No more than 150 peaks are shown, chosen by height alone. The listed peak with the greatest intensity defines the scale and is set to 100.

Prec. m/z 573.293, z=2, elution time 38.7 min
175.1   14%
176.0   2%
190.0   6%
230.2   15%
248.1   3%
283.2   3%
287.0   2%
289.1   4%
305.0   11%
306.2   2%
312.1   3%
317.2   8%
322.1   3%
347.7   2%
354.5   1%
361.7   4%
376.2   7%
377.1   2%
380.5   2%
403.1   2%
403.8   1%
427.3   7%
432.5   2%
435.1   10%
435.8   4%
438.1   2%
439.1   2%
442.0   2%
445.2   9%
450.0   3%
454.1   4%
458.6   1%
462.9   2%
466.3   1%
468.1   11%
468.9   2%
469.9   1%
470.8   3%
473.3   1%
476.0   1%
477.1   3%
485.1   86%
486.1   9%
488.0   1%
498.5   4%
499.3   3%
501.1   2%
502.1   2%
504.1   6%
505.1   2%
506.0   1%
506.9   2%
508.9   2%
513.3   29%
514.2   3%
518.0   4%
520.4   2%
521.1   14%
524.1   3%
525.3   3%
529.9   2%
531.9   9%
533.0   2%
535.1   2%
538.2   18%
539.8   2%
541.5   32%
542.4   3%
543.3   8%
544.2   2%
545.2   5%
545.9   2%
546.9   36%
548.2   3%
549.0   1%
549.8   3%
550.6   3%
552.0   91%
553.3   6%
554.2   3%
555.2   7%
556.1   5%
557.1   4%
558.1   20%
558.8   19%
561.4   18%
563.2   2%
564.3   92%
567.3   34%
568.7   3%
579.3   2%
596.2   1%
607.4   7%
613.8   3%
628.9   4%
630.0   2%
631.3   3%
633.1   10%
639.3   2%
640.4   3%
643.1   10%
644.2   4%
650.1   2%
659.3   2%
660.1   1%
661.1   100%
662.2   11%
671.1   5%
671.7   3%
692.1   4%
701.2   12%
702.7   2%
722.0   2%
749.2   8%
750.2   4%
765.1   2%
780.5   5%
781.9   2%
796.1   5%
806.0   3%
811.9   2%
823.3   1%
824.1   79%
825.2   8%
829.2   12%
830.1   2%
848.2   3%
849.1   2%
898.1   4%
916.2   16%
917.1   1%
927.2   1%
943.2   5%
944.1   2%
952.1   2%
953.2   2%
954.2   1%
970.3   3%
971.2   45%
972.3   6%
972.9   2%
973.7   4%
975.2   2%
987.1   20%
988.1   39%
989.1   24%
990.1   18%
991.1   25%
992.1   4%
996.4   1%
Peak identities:
- y(1), 175.1
- y(2)-NH3, 305.0
- b(1), 317.2
- y(2), 322.1
- b(2), 445.2
- y(3)-NH3, 468.1
- y(3)-NH3+i, 468.9
- y(3), 485.1
- y(3)+i, 486.1
- a(3), 504.1
- b(3), 531.9
- b(3)+i, 533.0
- precursor-H2O²⁺, 564.3
- b(4)-H2O, 643.1
- b(4), 661.1
- b(4)+i, 662.2
- y(5), 701.2
- b(5), 824.1
- b(5)+i, 825.2
- y(6), 829.2
- y(6)+i, 830.1
- b(6)-H2O, 953.2
- b(6), 971.2
- b(6)+i, 972.3
Best match: (+229.16)-SQSEYFR
Confidence: very strong, 98%
Other possibilities: none found
Calculated monoisotopic mass: 1144.5716 Da
Explained intensity: 41%
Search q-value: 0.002
Protein: Protocadherin Fat 4 (Fat4, Q2PZL6)
Organism: Mus musculus
Precursor neutral mass: 1144.571 Da
Residues whose order the peaks leave open: none

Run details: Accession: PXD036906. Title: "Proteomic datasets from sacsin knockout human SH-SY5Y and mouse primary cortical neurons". Sample: Mus musculus. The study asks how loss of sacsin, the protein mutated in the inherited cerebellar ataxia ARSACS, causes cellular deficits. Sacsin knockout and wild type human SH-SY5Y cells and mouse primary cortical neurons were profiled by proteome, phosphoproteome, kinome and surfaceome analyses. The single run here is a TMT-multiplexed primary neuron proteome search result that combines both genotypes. Enzyme: trypsin. The method of fragmentation was CID. Fragment masses are of low resolution, good to about 0.5 m/z.